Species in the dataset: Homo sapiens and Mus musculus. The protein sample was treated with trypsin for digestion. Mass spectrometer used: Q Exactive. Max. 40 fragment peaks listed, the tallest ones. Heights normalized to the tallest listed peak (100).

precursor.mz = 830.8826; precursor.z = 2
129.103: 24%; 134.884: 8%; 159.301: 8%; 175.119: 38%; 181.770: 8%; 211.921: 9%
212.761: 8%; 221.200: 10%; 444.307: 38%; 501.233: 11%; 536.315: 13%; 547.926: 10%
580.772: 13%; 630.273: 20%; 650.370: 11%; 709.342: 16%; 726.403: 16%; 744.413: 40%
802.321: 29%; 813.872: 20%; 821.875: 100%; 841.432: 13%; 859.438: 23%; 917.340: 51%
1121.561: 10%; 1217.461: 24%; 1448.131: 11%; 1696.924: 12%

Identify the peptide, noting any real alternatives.
GGEKEEGDDGQDLRR [almost certain]

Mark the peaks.
175.119 y1+ | 444.307 y3+ | 744.413 y6+ | 859.438 y7+ | 580.772 y10++ | 709.342 y12++ | 501.233 b5+ | 630.273 b6+ | 802.321 b8+ | 917.340 b9+ | 1217.461 b12+ | 726.403 y6-H2O+ | 841.432 y7-H2O+ | 821.875 precursor-H2O++

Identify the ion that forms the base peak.
m/z: 821.875 | Ion: precursor-H2O++ | Description: the whole peptide after loss of water

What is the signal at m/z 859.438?
The ion y7+ accounts for m/z 859.438: the last 7 residues (DGQDLRR), charge 1+.